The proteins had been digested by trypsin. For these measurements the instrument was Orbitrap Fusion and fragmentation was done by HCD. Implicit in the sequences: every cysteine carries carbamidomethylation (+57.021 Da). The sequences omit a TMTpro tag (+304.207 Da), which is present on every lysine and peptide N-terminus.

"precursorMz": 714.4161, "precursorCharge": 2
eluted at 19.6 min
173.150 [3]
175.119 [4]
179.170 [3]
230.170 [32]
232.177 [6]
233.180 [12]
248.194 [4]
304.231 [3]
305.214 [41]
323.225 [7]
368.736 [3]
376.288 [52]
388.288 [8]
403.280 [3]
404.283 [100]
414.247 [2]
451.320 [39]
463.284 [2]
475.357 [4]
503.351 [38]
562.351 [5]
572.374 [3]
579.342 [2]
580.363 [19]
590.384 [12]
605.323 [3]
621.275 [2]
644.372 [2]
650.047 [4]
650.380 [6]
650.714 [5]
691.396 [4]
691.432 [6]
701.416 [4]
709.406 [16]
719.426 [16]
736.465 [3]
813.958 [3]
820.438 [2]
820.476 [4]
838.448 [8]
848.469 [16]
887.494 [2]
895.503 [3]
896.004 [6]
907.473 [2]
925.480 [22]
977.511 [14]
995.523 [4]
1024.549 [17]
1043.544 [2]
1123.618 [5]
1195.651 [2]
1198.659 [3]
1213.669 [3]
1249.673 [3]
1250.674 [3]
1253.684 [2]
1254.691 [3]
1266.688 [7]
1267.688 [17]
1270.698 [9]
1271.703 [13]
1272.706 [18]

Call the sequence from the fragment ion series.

Given a precursor m/z of 714.4161 and a charge of 2+, the neutral mass equals 1426.818 Da.

y series, C-terminal residue first, counted from water plus a proton (19.018):
y1 451.320: +432.302 = K(+304.21)
y2 580.363: +129.043 = E
y3 709.406: +129.043 = E
y4 838.448: +129.042 = E
y5 925.480: +87.032 = S
y6 1024.549: +99.069 = V
The last y ion falls 403.28 short of MH+, which corresponds to V with the terminal +304.21

b series, reading in from the N-terminus, initial value a proton (1.007):
b1 404.283: +403.276 = V with the terminal +304.21
b2 503.351: +99.068 = V
b3 590.384: +87.033 = S
b4 719.426: +129.042 = E
b5 848.469: +129.043 = E
b6 977.511: +129.042 = E
MH+ minus water minus the last b ion: 432.30 = K(+304.21)

The match is VVSEEEK (calculated mass 1426.816 Da).

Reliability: firm
Fragment assignments:
305.214	whole tag
376.288	a1
404.283	b1
451.320	y1
475.357	a2
503.351	b2
562.351	y2-H2O
572.374	b3-H2O
580.363	y2
590.384	b3
691.396	y3-H2O
691.432	a4
701.416	b4-H2O
709.406	y3
719.426	b4
820.438	y4-H2O
820.476	a5
838.448	y4
848.469	b5
907.473	y5-H2O
925.480	y5
977.511	b6
1024.549	y6